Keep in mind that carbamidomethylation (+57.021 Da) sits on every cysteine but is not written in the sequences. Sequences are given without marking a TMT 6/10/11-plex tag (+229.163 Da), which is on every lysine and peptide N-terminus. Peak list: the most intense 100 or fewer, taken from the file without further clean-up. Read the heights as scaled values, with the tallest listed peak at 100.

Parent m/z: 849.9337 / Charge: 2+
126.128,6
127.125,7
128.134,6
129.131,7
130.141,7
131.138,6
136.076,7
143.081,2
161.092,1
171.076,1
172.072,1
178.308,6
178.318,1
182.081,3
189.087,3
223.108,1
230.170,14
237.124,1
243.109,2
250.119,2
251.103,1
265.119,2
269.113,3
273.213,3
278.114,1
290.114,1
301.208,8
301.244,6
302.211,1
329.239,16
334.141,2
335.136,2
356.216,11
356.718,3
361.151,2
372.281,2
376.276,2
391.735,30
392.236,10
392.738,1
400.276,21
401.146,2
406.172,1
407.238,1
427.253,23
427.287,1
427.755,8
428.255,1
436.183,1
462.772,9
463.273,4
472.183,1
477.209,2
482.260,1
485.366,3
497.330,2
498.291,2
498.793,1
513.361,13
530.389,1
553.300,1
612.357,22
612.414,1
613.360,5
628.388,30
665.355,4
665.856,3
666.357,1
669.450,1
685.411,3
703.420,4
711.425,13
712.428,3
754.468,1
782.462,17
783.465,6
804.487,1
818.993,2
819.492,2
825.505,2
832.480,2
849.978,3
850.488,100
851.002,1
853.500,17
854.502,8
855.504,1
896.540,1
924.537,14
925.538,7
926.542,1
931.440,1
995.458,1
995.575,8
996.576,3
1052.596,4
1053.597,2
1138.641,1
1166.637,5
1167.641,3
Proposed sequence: APVDVAAAAGNYTSY 99%
Calculated mass: 1697.8464 Da | Share of listed intensity explained: 39% | Bond coverage: 12 of 14 | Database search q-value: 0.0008 | Residues whose order the peaks leave open: P2-V3, Y12-T13
Assigned peaks: 182.08 -> y1 | 269.11 -> y2 | 301.21 -> b1 | 497.33 -> b3 | 612.36 -> b4 | 711.43 -> b5 | 782.46 -> b6 | 853.50 -> b7 | 924.54 -> b8 | 995.58 -> b9 | 1052.60 -> b10 | 1166.64 -> b11 | 251.10 -> y2-18 | 273.21 -> a1 | 754.47 -> a6 | 825.51 -> a7 | 896.54 -> a8 | 1138.64 -> a11 | 243.11 -> int. AGN | 335.14 -> int. GNY | 406.17 -> int. AGNY | 436.18 -> int. GNYT | 482.26 -> int. PVDVA | 553.30 -> int. PVDVAA | 136.08 -> imm. Y | 230.17 -> cleaved tag | 126.13 -> reporter ion | 127.13 -> reporter ion | 128.13 -> reporter ion | 129.13 -> reporter ion | 130.14 -> reporter ion | 131.14 -> reporter ion | 302.21 -> b1 isotope | 613.36 -> b4 isotope | 712.43 -> b5 isotope | 783.47 -> b6 isotope | 854.50 -> b7 isotope | 855.50 -> b7 2nd isotope | 925.54 -> b8 isotope | 926.54 -> b8 2nd isotope | 996.58 -> b9 isotope | 1053.60 -> b10 isotope | 1167.64 -> b11 isotope

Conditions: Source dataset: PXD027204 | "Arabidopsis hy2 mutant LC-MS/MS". The analysed material came from Arabidopsis thaliana. Sample details: strain: Col-4; material: seedlings; genotype: wild type; medium: half-strength Murashige and Skoog, 1% sucrose, agar; fraction: 5. The protease here was trypsin. MS instrument: Orbitrap Fusion Lumos | fragmentation: HCD.